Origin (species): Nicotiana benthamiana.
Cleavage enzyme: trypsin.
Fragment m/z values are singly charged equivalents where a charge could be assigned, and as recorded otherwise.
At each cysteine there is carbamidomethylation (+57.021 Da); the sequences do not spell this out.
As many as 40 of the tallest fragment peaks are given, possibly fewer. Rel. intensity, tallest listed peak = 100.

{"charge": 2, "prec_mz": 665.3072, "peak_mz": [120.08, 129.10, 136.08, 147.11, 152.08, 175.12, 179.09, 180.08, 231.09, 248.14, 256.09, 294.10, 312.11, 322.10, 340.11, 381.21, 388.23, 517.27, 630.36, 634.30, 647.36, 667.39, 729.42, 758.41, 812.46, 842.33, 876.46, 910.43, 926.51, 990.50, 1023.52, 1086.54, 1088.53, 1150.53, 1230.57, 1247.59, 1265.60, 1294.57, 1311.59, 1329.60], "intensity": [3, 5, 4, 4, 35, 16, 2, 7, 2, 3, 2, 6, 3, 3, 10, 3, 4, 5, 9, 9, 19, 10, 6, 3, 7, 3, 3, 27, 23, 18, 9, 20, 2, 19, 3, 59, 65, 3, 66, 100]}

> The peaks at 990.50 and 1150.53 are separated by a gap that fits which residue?
The peaks are 160.03 apart, matching cysteine (C) with carbamidomethylation with residue mass 160.03.

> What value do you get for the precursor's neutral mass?
1328.600 Da, i.e. (m/z − 1.00728) × 2.

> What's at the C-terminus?
Arginine, R.

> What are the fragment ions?
- a1, 152.08
- y1, 175.12
- b1, 180.08
- a2, 312.11
- b2-H2O, 322.10
- b2, 340.11
- y3, 388.23
- y4, 517.27
- y5, 630.36
- y6, 729.42
- y7-CH4SO, 812.46
- y7, 876.46
- y8-CH4SO, 926.51
- y8, 990.50
- y9-CH4SO, 1086.54
- y9, 1150.53
- parent, 1329.60

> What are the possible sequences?
[Acetyl]-HCNM[Oxidation]VLENVR
How sure: strong, 90%

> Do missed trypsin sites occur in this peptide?
Missed sites: 0.

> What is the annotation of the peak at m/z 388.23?
Assignment for m/z 388.23: y3, i.e. the last 3 residues (NVR), charge 1+.